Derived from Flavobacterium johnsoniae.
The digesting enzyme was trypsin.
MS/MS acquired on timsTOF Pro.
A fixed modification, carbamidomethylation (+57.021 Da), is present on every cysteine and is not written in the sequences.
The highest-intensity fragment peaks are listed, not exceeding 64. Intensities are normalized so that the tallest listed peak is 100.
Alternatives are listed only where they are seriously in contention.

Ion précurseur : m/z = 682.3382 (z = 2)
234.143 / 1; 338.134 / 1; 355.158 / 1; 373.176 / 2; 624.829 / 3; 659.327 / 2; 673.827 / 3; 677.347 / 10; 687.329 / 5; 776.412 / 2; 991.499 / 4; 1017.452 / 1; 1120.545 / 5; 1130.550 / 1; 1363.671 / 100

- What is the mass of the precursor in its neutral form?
  It comes to 1362.662 Da, via (m/z − 1.00728) × 2.

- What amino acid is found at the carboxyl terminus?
  K = lysine.

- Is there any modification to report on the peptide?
  No reportable modification.

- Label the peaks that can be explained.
  y2 +SK	234.143
y6	677.347
y7 +V	776.412
y9 +SQ	991.499
y10 +E	1120.545
y11^2+ +K	624.829
b3 +DKE	373.176
b6 +SQV	687.329
b9 +SNE	1017.452
b10 +L	1130.550
y6-H2O	659.327
b3-H2O	355.158
prec-NH3^2+	673.827
prec	1363.671

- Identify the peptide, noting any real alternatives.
  * DKESQVSNELSK (confident, 99%)

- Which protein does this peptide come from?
  Ribonuclease Y (rny, A5FNQ7), residues 92 to 103.

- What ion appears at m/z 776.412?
  The peak at m/z 776.412 belongs to y7, i.e. the last 7 residues (VSNELSK), charge 1+.